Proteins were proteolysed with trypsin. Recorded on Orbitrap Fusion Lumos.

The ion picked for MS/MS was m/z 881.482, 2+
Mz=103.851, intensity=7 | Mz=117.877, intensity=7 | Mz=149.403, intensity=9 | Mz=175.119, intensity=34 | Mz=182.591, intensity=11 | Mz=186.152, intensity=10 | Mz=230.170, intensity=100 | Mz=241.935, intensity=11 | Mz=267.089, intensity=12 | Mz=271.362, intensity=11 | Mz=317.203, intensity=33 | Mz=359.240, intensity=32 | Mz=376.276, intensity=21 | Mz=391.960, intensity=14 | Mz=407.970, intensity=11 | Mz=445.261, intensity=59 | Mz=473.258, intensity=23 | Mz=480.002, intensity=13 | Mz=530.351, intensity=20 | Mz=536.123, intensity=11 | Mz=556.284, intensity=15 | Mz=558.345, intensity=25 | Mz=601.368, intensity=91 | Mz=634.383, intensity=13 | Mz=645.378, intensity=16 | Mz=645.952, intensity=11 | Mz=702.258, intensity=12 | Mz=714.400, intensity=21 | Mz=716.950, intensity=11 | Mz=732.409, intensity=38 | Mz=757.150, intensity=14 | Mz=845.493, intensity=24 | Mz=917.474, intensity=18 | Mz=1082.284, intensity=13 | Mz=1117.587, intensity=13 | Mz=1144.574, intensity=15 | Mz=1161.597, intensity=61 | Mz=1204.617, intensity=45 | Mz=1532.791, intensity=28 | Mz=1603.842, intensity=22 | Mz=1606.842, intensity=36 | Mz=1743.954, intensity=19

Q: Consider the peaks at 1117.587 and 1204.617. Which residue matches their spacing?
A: The gap comes to 87.030. The residue that fits is serine (S), residue mass 87.032.

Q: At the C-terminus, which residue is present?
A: Arginine [R].

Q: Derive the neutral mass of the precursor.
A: The expression (m/z − 1.00728) × 2 evaluates to 1760.949 Da.

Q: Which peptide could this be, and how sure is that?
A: (tmt)-SQISSINSDIEALR [high, 99%]

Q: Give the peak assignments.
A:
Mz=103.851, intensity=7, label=unknown | Mz=117.877, intensity=7, label=unknown | Mz=149.403, intensity=9, label=unknown | Mz=175.119, intensity=34, label=y1 | Mz=182.591, intensity=11, label=unknown | Mz=186.152, intensity=10, label=unknown | Mz=230.170, intensity=100, label=cleaved tag | Mz=241.935, intensity=11, label=unknown | Mz=267.089, intensity=12, label=unknown | Mz=271.362, intensity=11, label=unknown | Mz=317.203, intensity=33, label=b1 | Mz=359.240, intensity=32, label=y3 | Mz=376.276, intensity=21, label=unknown | Mz=391.960, intensity=14, label=unknown | Mz=407.970, intensity=11, label=unknown | Mz=445.261, intensity=59, label=b2 | Mz=473.258, intensity=23, label=unknown | Mz=480.002, intensity=13, label=unknown | Mz=530.351, intensity=20, label=a3 | Mz=536.123, intensity=11, label=unknown | Mz=556.284, intensity=15, label=unknown | Mz=558.345, intensity=25, label=b3 | Mz=601.368, intensity=91, label=y5 | Mz=634.383, intensity=13, label=unknown | Mz=645.378, intensity=16, label=b4 | Mz=645.952, intensity=11, label=unknown | Mz=702.258, intensity=12, label=unknown | Mz=714.400, intensity=21, label=b5-H2O | Mz=716.950, intensity=11, label=unknown | Mz=732.409, intensity=38, label=b5 | Mz=757.150, intensity=14, label=unknown | Mz=845.493, intensity=24, label=b6 | Mz=917.474, intensity=18, label=y8 | Mz=1082.284, intensity=13, label=unknown | Mz=1117.587, intensity=13, label=y10 | Mz=1144.574, intensity=15, label=b9-NH3 | Mz=1161.597, intensity=61, label=b9 | Mz=1204.617, intensity=45, label=y11 | Mz=1532.791, intensity=28, label=unknown | Mz=1603.842, intensity=22, label=unknown | Mz=1606.842, intensity=36, label=unknown | Mz=1743.954, intensity=19, label=unknown

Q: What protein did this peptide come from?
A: Myosin phosphatase Rho-interacting protein (MPRIP, A0A8I3PTW3), residues 2172 to 2185 (not unique: other genes encoding it, 15).

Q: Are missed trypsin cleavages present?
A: None present.